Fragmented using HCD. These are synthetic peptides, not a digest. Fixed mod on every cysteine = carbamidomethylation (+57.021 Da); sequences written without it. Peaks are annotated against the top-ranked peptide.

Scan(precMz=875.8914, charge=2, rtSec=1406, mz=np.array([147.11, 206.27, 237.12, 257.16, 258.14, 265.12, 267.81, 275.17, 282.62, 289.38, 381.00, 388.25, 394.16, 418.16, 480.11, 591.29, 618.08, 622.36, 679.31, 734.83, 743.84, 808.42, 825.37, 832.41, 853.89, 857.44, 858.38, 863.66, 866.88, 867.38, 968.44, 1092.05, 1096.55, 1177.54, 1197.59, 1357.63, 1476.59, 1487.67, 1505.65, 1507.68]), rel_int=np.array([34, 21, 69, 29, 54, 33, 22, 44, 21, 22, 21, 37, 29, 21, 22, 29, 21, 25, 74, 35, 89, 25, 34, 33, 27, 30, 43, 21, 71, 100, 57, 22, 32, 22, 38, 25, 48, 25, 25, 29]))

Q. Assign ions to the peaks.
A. 147.11 is y1, 275.17 is y2, 388.25 is y3, 622.36 is y5, 808.42 is y7, 968.44 is y8, 1096.55 is y9, 1197.59 is y10, 1357.63 is y11, 679.31 is y11^2, 743.84 is y12^2, 825.37 is y13^2, 265.12 is b2, 394.16 is b3, 1476.59 is b12, 257.16 is y2-18, 258.14 is y2-17, 734.83 is y12-18^2, 237.12 is a2, 866.88 is prec-18^2, 867.38 is prec-17^2

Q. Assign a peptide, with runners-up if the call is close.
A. TYECTKCGESFIQK
P(correct): 99%

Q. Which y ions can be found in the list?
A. y1, y2, y3, y5, y7, y8, y9, y10, y11, y12 and y13.

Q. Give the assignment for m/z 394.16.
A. m/z 394.16 represents b3, namely the first 3 residues (TYE), charge 1+.